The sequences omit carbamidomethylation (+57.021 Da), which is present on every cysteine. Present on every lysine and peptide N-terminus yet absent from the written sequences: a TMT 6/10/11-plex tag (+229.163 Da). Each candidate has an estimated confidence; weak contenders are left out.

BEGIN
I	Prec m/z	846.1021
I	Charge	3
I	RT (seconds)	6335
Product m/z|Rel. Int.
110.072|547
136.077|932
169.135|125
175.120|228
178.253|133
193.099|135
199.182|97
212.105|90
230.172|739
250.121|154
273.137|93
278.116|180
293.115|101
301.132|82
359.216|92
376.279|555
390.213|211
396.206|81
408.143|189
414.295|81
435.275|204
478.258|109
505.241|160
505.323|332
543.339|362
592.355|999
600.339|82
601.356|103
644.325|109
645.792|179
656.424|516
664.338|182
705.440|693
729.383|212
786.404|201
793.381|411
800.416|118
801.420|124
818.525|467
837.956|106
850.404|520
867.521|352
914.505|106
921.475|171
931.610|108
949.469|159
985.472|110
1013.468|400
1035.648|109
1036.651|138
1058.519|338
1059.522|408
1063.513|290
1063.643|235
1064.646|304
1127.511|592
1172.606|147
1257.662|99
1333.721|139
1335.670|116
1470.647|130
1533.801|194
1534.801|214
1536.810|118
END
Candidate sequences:
  M[Oxidation]TWEGYNYEDAILISEK (highly likely, 95%)
PTMs: oxidation on M1; Formula: C109[13C]8H176N22[15N]2O36S; Backbone bonds with an ion: 12 of 16; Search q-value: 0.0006
What each peak is:
376.279 → y1 +K
505.323 → y2 +E
592.355 → y3 +S
705.440 → y4 +I
818.525 → y5 +L
931.610 → y6 +I
478.258 → b2 +M[Oxidation]T
664.338 → b3 +W
793.381 → b4 +E
850.404 → b5 +G
1013.468 → b6 +Y
1127.511 → b7 +N
600.339 → b3-64
729.383 → b4-64
786.404 → b5-64
949.469 → b6-64
1063.513 → b7-64
1470.647 → b10-64
985.472 → a6
408.143 → internal-YED
136.077 → Imm-Y
230.172 → cleaved tag

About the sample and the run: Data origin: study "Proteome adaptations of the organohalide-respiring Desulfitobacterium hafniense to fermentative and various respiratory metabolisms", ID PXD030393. Sample from Desulfitobacterium hafniense DCB-2. The sample: strain: DCB-2; material: cells; extract: OFF-Gel peptide fraction; fraction: 01. Cleavage enzyme: trypsin. Peptides were fragmented with HCD and the spectra were recorded on Orbitrap Fusion Lumos.